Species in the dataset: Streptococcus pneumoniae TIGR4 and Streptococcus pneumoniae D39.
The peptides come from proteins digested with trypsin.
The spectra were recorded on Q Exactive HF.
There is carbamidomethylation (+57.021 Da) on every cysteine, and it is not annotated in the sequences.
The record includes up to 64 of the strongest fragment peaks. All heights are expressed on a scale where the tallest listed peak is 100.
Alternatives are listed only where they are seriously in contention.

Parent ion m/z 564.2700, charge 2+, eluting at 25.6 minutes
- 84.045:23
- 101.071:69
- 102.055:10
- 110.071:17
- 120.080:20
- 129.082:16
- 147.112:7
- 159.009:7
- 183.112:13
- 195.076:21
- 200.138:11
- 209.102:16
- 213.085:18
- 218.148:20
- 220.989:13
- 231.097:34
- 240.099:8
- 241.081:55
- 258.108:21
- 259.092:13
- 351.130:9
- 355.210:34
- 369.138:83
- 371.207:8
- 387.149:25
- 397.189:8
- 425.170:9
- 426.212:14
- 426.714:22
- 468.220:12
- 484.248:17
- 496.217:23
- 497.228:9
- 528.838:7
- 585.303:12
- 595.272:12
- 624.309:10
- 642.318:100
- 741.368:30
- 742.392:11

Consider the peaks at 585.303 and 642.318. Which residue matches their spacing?
For a gap of 57.015, the match is glycine (G), with residue mass 57.021.

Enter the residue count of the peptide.
It has 10 residues.

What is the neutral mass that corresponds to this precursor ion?
First m/z − 1.00728, then × 2: 1126.525 Da.

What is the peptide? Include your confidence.
EEQVGTEHAK
Est. probability: 99%

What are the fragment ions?
- 147.112: y1+
- 218.148: y2+
- 355.210: y3+
- 484.248: y4+
- 585.303: y5+
- 642.318: y6+
- 259.092: b2+
- 387.149: b3+
- 200.138: y2-H2O+
- 624.309: y6-H2O+
- 426.714: y8-NH3++
- 241.081: b2-H2O+
- 369.138: b3-H2O+
- 102.055: a1+
- 231.097: a2+
- 209.102: internal HA
- 240.099: internal EQ-H2O
- 258.108: internal EQ
- 84.045: E-H2O immonium
- 101.071: Q immonium
- 110.071: H immonium

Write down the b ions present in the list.
b2 and b3.

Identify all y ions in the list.
y1, y2, y3, y4, y5 and y6.

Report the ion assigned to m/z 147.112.
The peak at m/z 147.112 comes from y1+, that is, the last residue (K), charge 1+.

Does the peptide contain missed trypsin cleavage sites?
It has none.